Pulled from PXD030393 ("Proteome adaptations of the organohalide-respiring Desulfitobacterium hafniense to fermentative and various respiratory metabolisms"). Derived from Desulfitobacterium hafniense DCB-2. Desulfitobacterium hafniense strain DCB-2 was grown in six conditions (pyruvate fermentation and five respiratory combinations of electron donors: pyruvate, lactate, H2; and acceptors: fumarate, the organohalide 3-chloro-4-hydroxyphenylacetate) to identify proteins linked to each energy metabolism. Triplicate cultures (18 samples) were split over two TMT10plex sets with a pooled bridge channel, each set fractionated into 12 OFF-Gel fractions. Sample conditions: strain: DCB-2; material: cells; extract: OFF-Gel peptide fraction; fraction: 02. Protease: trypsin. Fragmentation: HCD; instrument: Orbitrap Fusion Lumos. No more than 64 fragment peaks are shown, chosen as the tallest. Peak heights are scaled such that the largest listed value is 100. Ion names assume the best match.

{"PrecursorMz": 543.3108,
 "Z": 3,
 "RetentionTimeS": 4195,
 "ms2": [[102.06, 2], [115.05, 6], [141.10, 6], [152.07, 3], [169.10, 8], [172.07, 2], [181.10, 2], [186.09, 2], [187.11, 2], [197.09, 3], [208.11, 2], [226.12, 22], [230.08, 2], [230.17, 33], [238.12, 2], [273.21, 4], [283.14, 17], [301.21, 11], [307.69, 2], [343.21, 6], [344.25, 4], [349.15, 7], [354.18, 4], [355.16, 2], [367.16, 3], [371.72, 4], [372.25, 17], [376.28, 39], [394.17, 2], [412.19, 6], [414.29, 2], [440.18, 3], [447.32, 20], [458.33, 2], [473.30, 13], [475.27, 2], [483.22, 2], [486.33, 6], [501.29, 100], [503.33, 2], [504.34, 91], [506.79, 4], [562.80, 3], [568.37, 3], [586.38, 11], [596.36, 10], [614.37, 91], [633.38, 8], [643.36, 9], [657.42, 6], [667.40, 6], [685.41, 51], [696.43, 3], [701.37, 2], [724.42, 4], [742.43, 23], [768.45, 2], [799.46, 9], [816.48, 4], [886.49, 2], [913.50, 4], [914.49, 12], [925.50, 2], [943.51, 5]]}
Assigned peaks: Imm-E 102.06; int(GG) 115.05; int(N(-nh3)V-CO) 169.10; int(AGG) 186.09; int(N(-nh3)V) 197.09; intact tag 230.17; a1 273.21; b1 301.21; a2 344.25; b2 372.25; y1 376.28; y2 447.32; a3 473.30; y3-H2O 486.33; b3 501.29; y3 504.34; a4 586.38; b4-H2O 596.36; b4 614.37; y4 633.38; a5 657.42; b5-H2O 667.40; b5 685.41; b6-H2O 724.42; b6 742.43; b7 799.46; y7 886.49; y8-H2O 925.50; y8 943.51
Peptide: (tmt)-AAELAGGN(-nh3)VEGAK(tmt)
Probability correct: 55%
Runners-up: other, 45%
Observed mass: 1626.911 Da